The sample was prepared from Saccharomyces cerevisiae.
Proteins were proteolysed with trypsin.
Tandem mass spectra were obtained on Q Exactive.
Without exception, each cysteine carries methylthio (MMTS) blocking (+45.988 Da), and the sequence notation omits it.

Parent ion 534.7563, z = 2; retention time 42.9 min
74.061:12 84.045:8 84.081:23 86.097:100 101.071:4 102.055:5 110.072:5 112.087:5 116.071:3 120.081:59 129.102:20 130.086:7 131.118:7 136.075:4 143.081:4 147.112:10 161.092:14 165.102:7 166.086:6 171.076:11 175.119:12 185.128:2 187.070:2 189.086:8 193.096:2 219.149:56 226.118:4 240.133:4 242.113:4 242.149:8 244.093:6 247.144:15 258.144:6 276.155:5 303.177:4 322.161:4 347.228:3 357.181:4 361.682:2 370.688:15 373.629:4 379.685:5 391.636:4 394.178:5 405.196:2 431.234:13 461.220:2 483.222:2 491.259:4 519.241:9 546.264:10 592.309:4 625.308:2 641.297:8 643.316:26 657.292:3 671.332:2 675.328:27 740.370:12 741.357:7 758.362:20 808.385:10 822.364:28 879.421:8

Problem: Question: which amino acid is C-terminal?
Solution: Residue: lysine (K).

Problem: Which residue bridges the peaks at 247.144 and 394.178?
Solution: The match is methionine (M) with oxidation: gap 147.034, residue mass 147.035.

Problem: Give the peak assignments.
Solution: 84.05 immonium E-18, 84.08 immonium K-17, 102.06 immonium E, 120.08 immonium F, 129.10 y1-18, 130.09 y1-17, 147.11 y1, 219.15 a2, 247.14 b2, 258.14 y2-18, 276.16 y2, 394.18 b3, 405.20 y3, 461.22 y8^2, 519.24 y4, 675.33 y6, 758.36 y7-64, 822.36 y7

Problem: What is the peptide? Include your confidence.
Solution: FVM(ox)GVNEEK (prob. 99%)

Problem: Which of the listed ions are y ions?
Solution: y1, y2, y3, y4, y6, y7 and y8.